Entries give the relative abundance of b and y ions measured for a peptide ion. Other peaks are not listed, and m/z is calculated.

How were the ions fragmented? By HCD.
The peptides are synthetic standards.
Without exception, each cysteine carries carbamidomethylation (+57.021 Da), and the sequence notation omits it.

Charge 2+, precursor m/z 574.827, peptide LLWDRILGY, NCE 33
```
182.08, 11 y1
227.18, 11 b2
239.10, 12 y2
342.70, 1 b5^2
352.19, 1 y3
399.24, 1 b6^2
413.25, 1 b3
461.74, 2 y7^2
518.28, 1 y8^2
621.37, 7 y5
684.38, 13 b5
736.40, 19 y6
797.47, 9 b6
910.55, 11 b7
922.48, 100 y7
967.57, 6 b8
1035.56, 13 y8
```

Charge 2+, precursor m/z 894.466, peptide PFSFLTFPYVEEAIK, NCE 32
```
147.11, 17 y1
245.13, 50 b2
332.16, 59 b3
460.28, 20 y4
589.32, 22 y5
948.50, 100 y8
1095.57, 36 y9
1196.62, 53 y10
1309.70, 22 y11
1543.80, 32 y13
```

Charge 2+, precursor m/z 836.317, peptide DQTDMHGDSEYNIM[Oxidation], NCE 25
```
166.05, 100 y1
244.09, 16 b2
279.14, 76 y2
345.14, 4 b3
393.18, 17 y3
460.17, 3 b4
556.24, 8 y4
558.70, 5 b10^2
591.21, 1 b5
640.23, 11 b11^2
685.29, 2 y5
697.25, 41 b12^2
728.27, 8 b6
753.79, 25 b13^2
785.29, 3 b7
900.32, 9 b8
987.35, 6 b9
1116.39, 33 b10
1279.45, 33 b11
1327.49, 2 y11
1393.50, 56 b12
1428.54, 3 y12
1506.58, 30 b13
```

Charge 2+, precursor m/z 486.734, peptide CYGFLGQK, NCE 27
```
147.11, 7 y1
275.17, 2 y2
296.68, 1 y5^2
324.10, 14 b2
325.19, 1 y6^2
332.19, 20 y3
381.12, 10 b3
406.72, 2 y7^2
445.28, 15 y4
528.19, 4 b4
592.35, 9 y5
641.28, 1 b5
649.37, 100 y6
698.30, 1 b6
812.43, 18 y7
826.36, 1 b7
```

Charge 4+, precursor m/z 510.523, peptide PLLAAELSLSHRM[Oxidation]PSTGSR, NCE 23
```
175.12, 2 y1
211.14, 23 b2
324.23, 5 b3
377.85, 3 y10^3
395.27, 2 b4
420.22, 2 y4
444.55, 4 y12^3
454.22, 6 y8^2
479.26, 4 b13^3
482.25, 10 y13^3
522.75, 5 y9^2
540.62, 2 b15^3
548.94, 7 y15^3
566.27, 18 y10^2
572.62, 23 y16^3
574.31, 2 b16^3
595.34, 10 b6
604.30, 5 y6
610.32, 100 y17^3
622.81, 11 y11^2
648.01, 31 y18^3
666.33, 14 y12^2
708.43, 3 b7
722.87, 4 y13^2
787.39, 3 y14^2
822.91, 6 y15^2
858.43, 2 y16^2
```

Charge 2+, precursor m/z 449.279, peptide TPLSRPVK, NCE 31
```
147.11, 7 y1
199.11, 12 b2
246.18, 1 y2
278.17, 1 b5^2
312.19, 3 b3
326.69, 1 b6^2
343.23, 3 y3
350.23, 6 y6^2
376.23, 2 b7^2
398.76, 100 y7^2
499.34, 3 y4
555.32, 2 b5
586.37, 36 y5
699.45, 45 y6
751.45, 3 b7
796.50, 11 y7
```

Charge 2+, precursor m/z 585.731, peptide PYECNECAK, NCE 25
```
218.15, 7 y2
261.12, 56 b2
390.17, 32 b3
537.20, 15 y8^2
550.20, 25 b4
621.27, 18 y5
781.30, 42 y6
910.34, 100 y7
953.31, 15 b7
1073.40, 41 y8
```

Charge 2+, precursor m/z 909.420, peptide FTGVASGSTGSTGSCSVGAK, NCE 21
```
147.11, 11 y1
218.15, 9 y2
249.12, 8 b2
275.17, 58 y3
306.14, 16 b3
374.24, 8 y4
405.21, 47 b4
461.27, 14 y5
476.25, 52 b5
563.28, 24 b6
620.30, 17 b7
621.30, 15 y6
671.80, 7 y15^2
707.32, 47 y16^2
707.34, 47 b8
708.33, 13 y7
756.85, 15 y17^2
765.36, 35 y8
785.36, 71 y18^2
808.38, 21 b9
835.89, 17 y19^2
865.41, 14 b10
866.40, 33 y9
952.44, 14 b11
953.44, 28 y10
1010.46, 79 y11
1053.48, 11 b12
1110.51, 5 b13
1111.50, 54 y12
1197.54, 3 b14
1198.54, 41 y13
1255.56, 77 y14
1342.59, 100 y15
1357.57, 4 b15
1413.63, 92 y16
1444.60, 4 b16
1512.70, 3 y17
1543.67, 17 b17
1569.72, 5 y18
1600.69, 3 b18
1671.73, 8 b19
```

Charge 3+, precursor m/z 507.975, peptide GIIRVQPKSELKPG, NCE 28
```
171.11, 6 b2
173.09, 100 y2
270.19, 1 b5^2
272.16, 1 y5^2
284.20, 1 b3
301.19, 3 y3
315.68, 1 y6^2
334.22, 5 b6^2
379.72, 1 y7^2
382.74, 2 b7^2
414.27, 3 y4
428.25, 11 y8^2
440.30, 3 b4
446.79, 2 b8^2
490.31, 5 b9^2
539.37, 5 b5
541.81, 1 y10^2
543.31, 2 y5
554.83, 11 b10^2
611.37, 9 b11^2
619.86, 2 y11^2
630.35, 15 y6
667.42, 40 b6
675.42, 77 b12^2
676.41, 20 y12^2
758.44, 2 y7
764.48, 1 b7
855.49, 3 y8
892.57, 3 b8
979.60, 1 b9
1108.65, 2 b10
1221.73, 3 b11
```

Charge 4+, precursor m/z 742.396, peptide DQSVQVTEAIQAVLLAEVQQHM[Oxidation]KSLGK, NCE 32
```
147.11, 6 y1
159.11, 4 y3^2
204.13, 5 y2
244.09, 30 b2
317.22, 2 y3
331.12, 9 b3
404.25, 5 y4
430.19, 4 b4
532.35, 1 y5
533.30, 2 y14^3
536.78, 5 y9^2
558.25, 6 b5
566.32, 1 y15^3
586.32, 4 y10^2
650.84, 7 y11^2
657.32, 9 b6
670.38, 1 y18^3
679.38, 3 y6
686.36, 26 y12^2
737.07, 2 y20^3
742.90, 100 y13^2
758.37, 3 b7
799.44, 30 y14^2
816.44, 4 y7
846.46, 2 y23^3
848.97, 24 y15^2
884.49, 32 y16^2
887.41, 6 b8
908.50, 3 y25^3
944.50, 2 y8
948.52, 25 y17^2
958.45, 13 b9
1005.06, 8 y18^2
1040.58, 9 y19^2
1071.53, 3 b10
1072.56, 3 y9
1105.10, 4 y20^2
1155.63, 11 y21^2
1171.63, 2 y10
1205.16, 4 y22^2
1270.63, 2 b12
1371.70, 2 y12
1484.79, 2 y13
```